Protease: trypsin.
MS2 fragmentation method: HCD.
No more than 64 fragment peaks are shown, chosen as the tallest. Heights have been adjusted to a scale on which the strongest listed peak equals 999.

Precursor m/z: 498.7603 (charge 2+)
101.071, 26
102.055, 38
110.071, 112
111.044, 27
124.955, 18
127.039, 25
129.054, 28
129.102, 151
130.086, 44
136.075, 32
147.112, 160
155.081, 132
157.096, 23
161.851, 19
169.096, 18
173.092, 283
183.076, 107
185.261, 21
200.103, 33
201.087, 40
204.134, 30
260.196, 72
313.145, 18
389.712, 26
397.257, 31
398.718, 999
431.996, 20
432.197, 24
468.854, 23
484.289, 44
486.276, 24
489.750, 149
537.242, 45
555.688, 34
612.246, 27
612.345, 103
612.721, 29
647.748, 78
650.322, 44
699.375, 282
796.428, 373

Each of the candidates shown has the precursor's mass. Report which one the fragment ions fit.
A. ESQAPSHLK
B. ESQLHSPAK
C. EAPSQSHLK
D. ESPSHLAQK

C fits best.

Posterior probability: 0.99
Fragment ions:
* 101.071 = Q immonium
* 102.055 = a1
* 110.071 = H immonium
* 129.102 = y1-H2O
* 130.086 = y1-NH3
* 147.112 = y1
* 169.096 = int. AP
* 173.092 = a2
* 183.076 = b2-H2O
* 201.087 = b2
* 260.196 = y2
* 389.712 = y7-H2O²⁺
* 397.257 = y3
* 398.718 = y7²⁺
* 484.289 = y4
* 489.750 = precursor-H2O²⁺
* 537.242 = int. PSQSH
* 612.345 = y5
* 650.322 = int. PSQSHL
* 699.375 = y6
* 796.428 = y7